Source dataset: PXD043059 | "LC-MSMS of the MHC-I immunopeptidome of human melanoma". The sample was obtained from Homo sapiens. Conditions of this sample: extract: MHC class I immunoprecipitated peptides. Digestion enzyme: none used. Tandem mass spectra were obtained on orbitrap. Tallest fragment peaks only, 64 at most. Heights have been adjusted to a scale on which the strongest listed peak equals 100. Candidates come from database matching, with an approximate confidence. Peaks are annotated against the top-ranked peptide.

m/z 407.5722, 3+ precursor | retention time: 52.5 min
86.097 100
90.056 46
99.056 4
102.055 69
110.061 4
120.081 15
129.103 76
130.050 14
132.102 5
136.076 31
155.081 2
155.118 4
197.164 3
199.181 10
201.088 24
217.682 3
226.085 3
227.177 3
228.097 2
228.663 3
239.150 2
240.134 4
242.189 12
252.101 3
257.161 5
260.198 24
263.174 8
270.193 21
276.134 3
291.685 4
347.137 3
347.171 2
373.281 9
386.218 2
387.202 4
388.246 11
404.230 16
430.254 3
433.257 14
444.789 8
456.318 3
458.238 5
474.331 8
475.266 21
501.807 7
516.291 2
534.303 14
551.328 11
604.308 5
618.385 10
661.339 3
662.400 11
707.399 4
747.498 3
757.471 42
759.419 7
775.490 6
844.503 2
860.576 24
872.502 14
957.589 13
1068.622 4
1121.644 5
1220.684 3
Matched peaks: 86.097 immonium L/I; 90.056 y1; 102.055 immonium E; 136.076 immonium Y; 199.181 int(LL-CO); 201.088 y2-H2O; 227.177 int(LL); 242.189 int(KL); 270.193 b2; 386.218 y7-NH3²⁺; 388.246 b6²⁺; 433.257 b3; 444.789 b7²⁺; 456.318 int(TKLL); 501.807 b8²⁺; 516.291 b4-H2O; 534.303 b4; 662.400 b5; 757.471 b6-H2O; 775.490 b6
Putative peptide: RLYTKLLNEA
Certainty: 0.99
PTMs: none; Elemental formula: C55H93N15O16; Calculated mass: 1219.6925 Da; Explained intensity: 54%; Bond coverage: 8 of 9; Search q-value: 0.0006; Source protein: Unconventional myosin-X (MYO10, Q9HD67); Protein's organism: Homo sapiens